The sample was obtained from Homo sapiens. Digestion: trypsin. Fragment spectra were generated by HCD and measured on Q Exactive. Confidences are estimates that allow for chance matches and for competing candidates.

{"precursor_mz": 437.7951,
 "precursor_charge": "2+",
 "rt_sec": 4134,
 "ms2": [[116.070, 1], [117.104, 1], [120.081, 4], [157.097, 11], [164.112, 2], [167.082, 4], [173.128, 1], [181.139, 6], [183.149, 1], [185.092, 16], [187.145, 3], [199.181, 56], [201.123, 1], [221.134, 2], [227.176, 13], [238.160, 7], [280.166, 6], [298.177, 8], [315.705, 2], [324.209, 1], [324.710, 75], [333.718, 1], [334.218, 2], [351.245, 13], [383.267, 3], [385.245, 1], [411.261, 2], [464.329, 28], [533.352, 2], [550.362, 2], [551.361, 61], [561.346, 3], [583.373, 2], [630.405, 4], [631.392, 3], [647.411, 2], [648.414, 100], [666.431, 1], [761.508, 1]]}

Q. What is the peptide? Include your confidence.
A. LLPSLIGR[Label:13C(6)] (prob. 0.99)

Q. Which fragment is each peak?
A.
648.414 y6+
324.710 y6++
551.361 y5+
199.181 a2+
464.329 y4+
185.092 int PS
351.245 y3+
227.176 b2+
157.097 int PS-CO
298.177 int LPS
238.160 y2+
280.166 int LPS-H2O
181.139 y1+
630.405 y6-H2O+
167.082 int PS-H2O
631.392 y6-NH3+
383.267 a4+
533.352 y5-H2O+
334.218 y3-NH3+
411.261 b4+
164.112 y1-NH3+
221.134 y2-NH3+
315.705 y6-H2O++
201.123 int SL
173.128 int SL-CO

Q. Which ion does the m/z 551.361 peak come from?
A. The peak at m/z 551.361 is assigned to y5+, which represents the last 5 residues (SLIGR), charge 1+.

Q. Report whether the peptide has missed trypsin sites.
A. No site was missed.

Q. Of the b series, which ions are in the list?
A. b2 and b4.

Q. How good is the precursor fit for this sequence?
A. The theoretical m/z is 437.7944, which gives an error of +1.5 ppm.